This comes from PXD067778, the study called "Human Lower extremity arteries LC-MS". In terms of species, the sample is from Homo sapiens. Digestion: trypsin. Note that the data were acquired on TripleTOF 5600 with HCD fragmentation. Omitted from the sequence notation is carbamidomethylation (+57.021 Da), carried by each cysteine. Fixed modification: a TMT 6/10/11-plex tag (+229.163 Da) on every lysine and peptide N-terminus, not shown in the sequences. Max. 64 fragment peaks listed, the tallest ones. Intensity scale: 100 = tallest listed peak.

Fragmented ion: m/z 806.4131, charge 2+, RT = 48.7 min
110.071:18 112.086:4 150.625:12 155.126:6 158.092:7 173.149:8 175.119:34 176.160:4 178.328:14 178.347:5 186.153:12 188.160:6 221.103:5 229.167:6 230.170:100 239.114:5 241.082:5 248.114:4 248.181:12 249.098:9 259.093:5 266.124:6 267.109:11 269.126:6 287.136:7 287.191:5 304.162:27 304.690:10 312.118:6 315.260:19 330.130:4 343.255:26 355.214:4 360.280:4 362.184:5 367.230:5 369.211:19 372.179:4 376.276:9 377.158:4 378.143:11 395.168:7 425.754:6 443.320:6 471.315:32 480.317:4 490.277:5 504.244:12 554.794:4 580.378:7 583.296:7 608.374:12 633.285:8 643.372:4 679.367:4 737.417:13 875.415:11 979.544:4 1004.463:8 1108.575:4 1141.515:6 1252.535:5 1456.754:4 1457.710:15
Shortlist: {"LQHELEEAEER": "50%", "IQHELEEAEER": "50%"}
The sequence fits with Ile and with Leu.
Fragment annotation (top candidate):
| m/z | ion |
|---|---|
| 175.119 | y1 |
| 304.162 | y2 |
| 504.244 | y4 |
| 633.285 | y5 |
| 875.415 | y7 |
| 1004.463 | y8 |
| 1141.515 | y9 |
| 343.255 | b1 |
| 471.315 | b2 |
| 608.374 | b3 |
| 737.417 | b4 |
| 425.754 | b5++ |
| 979.544 | b6 |
| 490.277 | b6++ |
| 554.794 | b7++ |
| 158.092 | y1-NH3 |
| 287.136 | y2-NH3 |
| 1252.535 | y10-NH3 |
| 315.260 | a1 |
| 443.320 | a2 |
| 580.378 | a3 |
| 239.114 | int. HE-CO |
| 241.082 | int. EE-H2O |
| 249.098 | int. HE-H2O |
| 259.093 | int. EE |
| 266.124 | int. QH |
| 267.109 | int. HE |
| 312.118 | int. EEA-H2O |
| 330.130 | int. EEA |
| 372.179 | int. ELE |
| 377.158 | int. QHE-H2O |
| 395.168 | int. QHE |
| 110.071 | immonium H |
| 112.086 | immonium R-NH3 |
| 230.170 | tag ion |